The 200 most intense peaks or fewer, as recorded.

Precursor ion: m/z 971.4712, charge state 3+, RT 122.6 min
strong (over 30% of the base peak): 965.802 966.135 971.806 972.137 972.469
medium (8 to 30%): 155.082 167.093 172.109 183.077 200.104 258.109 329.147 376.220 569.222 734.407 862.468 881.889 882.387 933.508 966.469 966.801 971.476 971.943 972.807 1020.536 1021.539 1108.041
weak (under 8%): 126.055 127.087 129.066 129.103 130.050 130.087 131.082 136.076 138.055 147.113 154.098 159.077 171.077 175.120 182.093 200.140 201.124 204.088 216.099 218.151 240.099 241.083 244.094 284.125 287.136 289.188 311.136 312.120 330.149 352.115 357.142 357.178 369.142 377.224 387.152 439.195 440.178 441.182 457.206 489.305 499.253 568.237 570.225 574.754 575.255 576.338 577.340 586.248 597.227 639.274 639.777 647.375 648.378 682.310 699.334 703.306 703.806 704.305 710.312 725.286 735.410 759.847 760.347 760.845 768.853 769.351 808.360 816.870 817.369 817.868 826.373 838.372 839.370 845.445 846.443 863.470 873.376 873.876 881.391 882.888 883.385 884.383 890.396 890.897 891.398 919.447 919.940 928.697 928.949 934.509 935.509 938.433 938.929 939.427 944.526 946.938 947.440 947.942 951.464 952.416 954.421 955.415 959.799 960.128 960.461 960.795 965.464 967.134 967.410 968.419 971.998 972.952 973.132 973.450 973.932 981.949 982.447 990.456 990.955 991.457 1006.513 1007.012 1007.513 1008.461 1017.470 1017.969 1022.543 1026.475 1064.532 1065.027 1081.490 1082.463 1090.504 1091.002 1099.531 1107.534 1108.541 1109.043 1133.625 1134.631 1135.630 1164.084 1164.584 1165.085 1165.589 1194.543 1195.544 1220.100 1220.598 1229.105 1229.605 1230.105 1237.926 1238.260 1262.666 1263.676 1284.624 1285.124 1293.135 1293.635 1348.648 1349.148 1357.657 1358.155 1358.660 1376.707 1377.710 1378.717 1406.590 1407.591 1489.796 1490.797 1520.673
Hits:
- QAEQELSDAH[Carbamidomethyl]EQLNELSAQSASLSAAK: low, 60%
- QAEQELSDAHE[Carbamidomethyl]QLNELSAQSASLSAAK: very low, 10%
The peaks do not settle the modification site.
Neutral mass: 2911.392 Da
Marked peaks under the best match:
* 966.135 = precursor-NH3+++ M+1
* 965.802 = precursor-NH3+++
* 966.469 = precursor-NH3+++ M+2
* 1020.536 = y11
* 1021.539 = y11 M+1
* 734.407 = y8
* 200.104 = b2
* 172.109 = a2
* 376.220 = y4
* 329.147 = b3
* 933.508 = y10
* 882.387 = b15-NH3++ M+1
* 971.476 = precursor+++
* 862.468 = y9
* 966.801 = precursor-NH3+++ M+3
* 569.222 = b5-NH3
* 258.109 = internal EQ
* 881.889 = b15-NH3++
* 1108.041 = y21++ M+1
* 183.077 = b2-NH3
* 576.338 = y6
* 240.099 = internal EQ-H2O
* 147.113 = y1
* 1133.625 = y12
* 312.120 = b3-NH3
* 1108.541 = y21++ M+2
* 934.509 = y10 M+1
* 735.410 = y8 M+1
* 129.103 = y1-H2O
* 218.151 = y2
* 647.375 = y7
* 182.093 = b2-H2O
* 1134.631 = y12 M+1
* 440.178 = b4-NH3
* 863.470 = y9 M+1
* 289.188 = y3
* 882.888 = b15-NH3++ M+2
* 890.897 = b15++ M+1
* 1022.543 = y11 M+2
* 1377.710 = y14 M+1
* 703.806 = b12-H2O++ M+1
* 1081.490 = b19-NH3++
* 311.136 = b3-H2O
* 1107.534 = y21++
* 1007.012 = y19++ M+1
* 489.305 = y5
* 938.929 = b16-NH3++ M+1
* 1376.707 = y14
* 938.433 = b16-NH3++
* 883.385 = b15-NH3++ M+3
* 130.087 = y1-NH3
* 703.306 = b12-H2O++
* 244.094 = internal NE
* 570.225 = b5-NH3 M+1
* 890.396 = b15++
* 817.369 = b14-NH3++
* 682.310 = b6-NH3
* 946.938 = b16++
* 990.955 = b17++ M+1
* 891.398 = b15++ M+2
* 760.347 = b13-NH3++
* 981.949 = b17-NH3++
* 577.340 = y6 M+1
* 881.391 = b15-H2O++
* 1017.470 = b18-NH3++
* 845.445 = y9-NH3
* 648.378 = y7 M+1
* 1263.676 = y13 M+1
* 965.464 = precursor-H2O+++
* 982.447 = b17-NH3++ M+1
* 954.421 = b9-H2O
* 1262.666 = y13
* 1007.513 = y19++ M+2
* 369.142 = internal EQE-H2O
* 1135.630 = y12 M+2
* 357.178 = internal LNE
* 439.195 = b4-H2O
* 639.274 = b11-H2O++
* 377.224 = y4 M+1
* 568.237 = b5-H2O
* 1109.043 = y21++ M+3
* 159.077 = internal SA
* 639.777 = b11-H2O++ M+1
* 586.248 = b5
* 939.427 = b16-NH3++ M+2
* 817.868 = b14-NH3++ M+1
* 1407.591 = b12-NH3 M+1
* 760.845 = b13-NH3++ M+1
* 1406.590 = b12-NH3
* 1220.598 = y23-NH3++ M+1
* 1164.084 = y22++
* 704.305 = b12-H2O++ M+2
* 1349.148 = y25-NH3++ M+1
* 131.082 = internal SA-CO
* 216.099 = internal QS
* 574.754 = b10-H2O++
* 330.149 = b3 M+1
* 1348.648 = y25-NH3++
* 991.457 = b17++ M+2
* 1490.797 = y15 M+1
* 1378.717 = y14 M+2
* 935.509 = y10 M+2
* 1017.969 = b18-NH3++ M+1
* 287.136 = internal SAQ
* 201.124 = y2-NH3
* 846.443 = y9-NH3 M+1
* 1489.796 = y15
* 816.870 = b14-H2O++
* 1006.513 = y19++
* 457.206 = b4
* 990.456 = b17++
* 768.853 = b13++
* 759.847 = b13-H2O++
* 699.334 = b6
* 441.182 = b4-NH3 M+1
* 575.255 = b10-H2O++ M+1
* 200.140 = y2-H2O
* 1220.100 = y23-NH3++
* 387.152 = internal EQE

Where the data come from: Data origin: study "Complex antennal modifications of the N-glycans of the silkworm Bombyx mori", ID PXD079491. Sample species: Bombyx mori. Experimental condition: extract: HILIC glycopeptide enrichment, trypsin in-solution digest. Digestion protease: trypsin. For these measurements the instrument was Q Exactive HF and fragmentation was done by HCD.